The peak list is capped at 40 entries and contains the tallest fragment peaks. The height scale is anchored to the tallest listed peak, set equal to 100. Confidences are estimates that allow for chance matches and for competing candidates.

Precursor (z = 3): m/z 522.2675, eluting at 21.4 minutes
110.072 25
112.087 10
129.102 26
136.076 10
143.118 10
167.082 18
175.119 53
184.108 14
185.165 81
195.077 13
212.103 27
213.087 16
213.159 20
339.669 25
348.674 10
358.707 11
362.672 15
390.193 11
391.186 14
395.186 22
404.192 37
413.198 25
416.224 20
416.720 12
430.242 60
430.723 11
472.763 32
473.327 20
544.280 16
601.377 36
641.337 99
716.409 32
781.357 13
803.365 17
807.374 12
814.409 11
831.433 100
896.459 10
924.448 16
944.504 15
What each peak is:
mz,ion
175.119,y1 +R
430.242,y4 +PTG
544.280,y5 +N
641.337,y6 +P
362.672,b6 2+
413.198,b7 2+ +T
924.448,b8 +V
807.374,b7-H2O
404.192,b7-H2O 2+
896.459,a8
110.072,imm(H)
112.087,imm(R-NH3)
Likeliest peptide: EDSRVHTVPNPTGR (0.90)
Modifications: none
Chemical formula: C64H105N23O23
Bonds covered: 6 of 13
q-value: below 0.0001
Residues whose order the peaks leave open: E1-H6, P11-G13

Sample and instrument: The sample comes from Streptomyces peucetius subsp. caesius. The protease used was trypsin. The mass spectrometer used was Q Exactive HF, with HCD as the fragmentation method.